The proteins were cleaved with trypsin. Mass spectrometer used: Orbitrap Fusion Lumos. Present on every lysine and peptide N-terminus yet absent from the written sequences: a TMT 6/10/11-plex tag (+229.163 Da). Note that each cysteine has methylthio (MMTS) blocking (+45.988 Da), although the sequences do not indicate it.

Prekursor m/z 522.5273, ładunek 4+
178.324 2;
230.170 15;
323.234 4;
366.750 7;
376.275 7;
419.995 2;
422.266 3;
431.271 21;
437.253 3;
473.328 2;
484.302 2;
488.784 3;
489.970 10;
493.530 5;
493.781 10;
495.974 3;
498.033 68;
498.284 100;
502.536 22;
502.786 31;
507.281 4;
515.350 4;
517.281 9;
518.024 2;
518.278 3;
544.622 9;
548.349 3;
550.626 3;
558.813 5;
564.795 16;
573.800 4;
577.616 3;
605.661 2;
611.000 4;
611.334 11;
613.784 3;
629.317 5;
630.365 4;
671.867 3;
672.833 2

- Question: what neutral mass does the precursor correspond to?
  A neutral mass of 2086.080 Da follows from (m/z − 1.00728) × 4.

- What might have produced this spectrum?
  1. ESALSRAS(ph)DESLRK, probability 0.95

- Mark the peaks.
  {"230.170": "intact tag", "323.234": "y3^2", "366.750": "y4^2", "376.275": "y1", "422.266": "y5-H2O^2", "431.271": "y5^2", "437.253": "b6^2", "488.784": "y6^2", "498.033": "parent-H3PO4^4", "498.284": "parent-H3PO4^4 isotope", "507.281": "b8-H3PO4^2", "515.350": "y2-NH3", "517.281": "b3", "518.024": "parent-H2O^4", "518.278": "parent-H2O^4 isotope", "558.813": "y8-H3PO4^2", "564.795": "b9-H3PO4^2", "613.784": "b9^2", "629.317": "b10-H3PO4^2", "630.365": "b4", "672.833": "b11-H3PO4^2"}

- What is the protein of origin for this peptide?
  Sodium-dependent phosphate transporter 2 (Slc20a2, Q80UP8), residues 249 to 262.

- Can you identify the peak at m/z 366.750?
  The ion at m/z 366.750 is y4^2, corresponding to the last 4 residues (SLRK), charge 2+.

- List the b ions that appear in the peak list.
  b3, b4, b6 and b9.